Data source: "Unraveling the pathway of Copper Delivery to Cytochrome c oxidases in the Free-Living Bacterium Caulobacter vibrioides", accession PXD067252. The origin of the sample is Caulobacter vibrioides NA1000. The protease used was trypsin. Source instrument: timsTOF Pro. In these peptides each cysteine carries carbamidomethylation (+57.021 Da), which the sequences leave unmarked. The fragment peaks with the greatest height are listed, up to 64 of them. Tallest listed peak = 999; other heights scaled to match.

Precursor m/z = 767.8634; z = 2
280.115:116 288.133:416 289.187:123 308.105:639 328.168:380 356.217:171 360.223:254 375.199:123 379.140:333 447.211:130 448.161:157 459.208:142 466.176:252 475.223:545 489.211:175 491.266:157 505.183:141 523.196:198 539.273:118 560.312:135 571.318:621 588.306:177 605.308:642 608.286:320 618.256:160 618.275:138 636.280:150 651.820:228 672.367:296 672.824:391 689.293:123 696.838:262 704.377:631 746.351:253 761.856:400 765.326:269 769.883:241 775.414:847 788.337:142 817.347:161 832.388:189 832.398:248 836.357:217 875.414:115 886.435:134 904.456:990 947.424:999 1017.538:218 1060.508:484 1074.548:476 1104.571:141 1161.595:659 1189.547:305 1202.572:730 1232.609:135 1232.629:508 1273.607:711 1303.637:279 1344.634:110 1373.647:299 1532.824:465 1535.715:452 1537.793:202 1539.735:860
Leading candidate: MTIEIDCTPVEAR
Reliability: 0.99
Backbone bonds with an ion: 8 of 12
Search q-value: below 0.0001
Protein: Uncharacterized protein (CCNA_03873, A0A0H3CDE0)
Order not shown by the fragments: M1-T2, P9-V10, E11-R13
Assignments: 375.199: y3, 571.318: y5, 672.367: y6, 832.398: y7, 947.424: y8, 1060.508: y9, 1189.547: y10, 651.820: y11(2+), 475.223: b4, 588.306: b5, 328.168: b3-H2O, 560.312: a5, 356.217: int IEI